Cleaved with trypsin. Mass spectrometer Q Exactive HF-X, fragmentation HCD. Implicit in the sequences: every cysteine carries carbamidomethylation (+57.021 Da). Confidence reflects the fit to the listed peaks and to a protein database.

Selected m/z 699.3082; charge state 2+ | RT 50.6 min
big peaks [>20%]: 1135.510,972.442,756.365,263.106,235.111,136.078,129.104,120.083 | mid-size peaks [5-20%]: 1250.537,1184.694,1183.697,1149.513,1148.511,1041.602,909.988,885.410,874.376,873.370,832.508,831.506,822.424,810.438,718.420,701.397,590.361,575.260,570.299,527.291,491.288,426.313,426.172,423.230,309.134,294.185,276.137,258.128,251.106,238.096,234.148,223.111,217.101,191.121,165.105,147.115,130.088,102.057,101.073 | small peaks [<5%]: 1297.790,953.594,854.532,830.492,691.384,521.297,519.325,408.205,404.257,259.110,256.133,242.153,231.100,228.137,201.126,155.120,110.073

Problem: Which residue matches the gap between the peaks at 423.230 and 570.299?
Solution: The peaks are 147.069 apart, matching phenylalanine (F) with residue mass 147.068.

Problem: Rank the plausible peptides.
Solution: FDYSEGEFEFK
Estimated confidence: 99%

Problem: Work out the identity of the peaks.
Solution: Imm-E at 102.057, Imm-F at 120.083, y1-H2O at 129.104, y1-NH3 at 130.088, Imm-Y at 136.078, y1 at 147.115, int. YS-CO at 223.111, a2 at 235.111, int. YS at 251.106, b2 at 263.106, y2 at 294.185, y3 at 423.230, b3 at 426.172, y4 at 570.299, y6 at 756.365, y7 at 885.410, y8 at 972.442, y9 at 1135.510, y10 at 1250.537
Likely co-fragmented peptide: FQSDREVGNDILQVSGLSK (3+), giving y2 at 234.148, b2 at 276.137, y4 at 404.257, y5 at 491.288, y6 at 590.361, y7 at 718.420, y8 at 831.506, b10 at 1148.511